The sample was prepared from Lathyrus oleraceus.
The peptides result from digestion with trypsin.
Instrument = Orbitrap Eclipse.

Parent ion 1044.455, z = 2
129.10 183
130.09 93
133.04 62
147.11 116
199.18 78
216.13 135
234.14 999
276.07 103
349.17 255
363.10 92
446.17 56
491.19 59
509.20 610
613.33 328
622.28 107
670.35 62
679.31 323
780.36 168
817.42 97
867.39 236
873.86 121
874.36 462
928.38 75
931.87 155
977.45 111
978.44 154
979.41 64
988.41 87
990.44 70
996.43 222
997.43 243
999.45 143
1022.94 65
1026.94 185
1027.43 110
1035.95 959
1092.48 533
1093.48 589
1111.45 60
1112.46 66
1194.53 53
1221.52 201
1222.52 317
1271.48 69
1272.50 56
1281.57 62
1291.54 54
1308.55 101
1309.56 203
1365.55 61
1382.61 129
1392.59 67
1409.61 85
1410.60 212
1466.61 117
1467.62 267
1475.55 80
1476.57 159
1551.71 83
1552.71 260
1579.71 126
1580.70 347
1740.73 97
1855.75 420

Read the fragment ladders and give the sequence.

In neutral form, the 2+ precursor at m/z 1044.455 has a mass of 2086.895 Da.

For the y series, read from the C-terminus and start from water plus a proton (19.018):
y1 147.11: +128.09 = K
y2 234.14: +87.03 = S
y3 349.17: +115.03 = D
y4 509.20: +160.03 = C(+57.02)
y5 622.28: +113.08 = L/I
y6 679.31: +57.03 = G
y7 780.36: +101.05 = T
y8 867.39: +87.03 = S
y9 996.43: +129.04 = E
y10 1111.45: +115.02 = D
y11 1271.48: +160.03 = C(+57.02)
Subtracting the last y ion from MH+: 816.42 = a gap, not read here

b ions in order from the N-terminus, measured from a proton (1.007):
b(n) 613.33: +612.32 = a gap, not read here
b(n) 670.35: +57.02 = G
b(n) 817.42: +147.07 = F
b(n) 977.45: +160.03 = C(+57.02)
b(n) 1092.48: +115.03 = D
b(n) 1221.52: +129.04 = E
b(n) 1308.55: +87.03 = S
b(n) 1409.61: +101.06 = T
b(n) 1466.61: +57.00 = G
b(n) 1579.71: +113.10 = L/I

From these steps alone: [612.32]GFC(cam)DESTGLC(cam)DSK. L stands for leucine or isoleucine, which have the same mass.

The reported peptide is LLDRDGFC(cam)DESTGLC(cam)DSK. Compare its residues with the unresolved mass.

Gap 612.32 -> LLDRD (612.323)
Total: 2086.894 Da calculated, 2086.895 Da from the precursor.

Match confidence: 99%
Fragment annotation: 147.11 y1, 234.14 y2, 349.17 y3, 509.20 y4, 622.28 y5, 679.31 y6, 780.36 y7, 867.39 y8, 996.43 y9, 1111.45 y10, 1271.48 y11, 873.86 y15++, 613.33 b5, 670.35 b6, 817.42 b7, 977.45 b8, 1092.48 b9, 1221.52 b10, 1308.55 b11, 1409.61 b12, 1466.61 b13, 1579.71 b14, 129.10 y1-H2O, 130.09 y1-NH3, 216.13 y2-H2O, 491.19 y4-H2O, 979.41 y9-NH3, 1291.54 b11-NH3, 1392.59 b12-NH3, 199.18 a2, 1551.71 a14, 1035.95 prec-NH3++, 276.07 int(C(cam)D), 363.10 int(C(cam)DS), 446.17 int(GLC(cam)D), 133.04 imm C(cam), 997.43 y9 isotope, 1093.48 b9 isotope, 1112.46 y10 isotope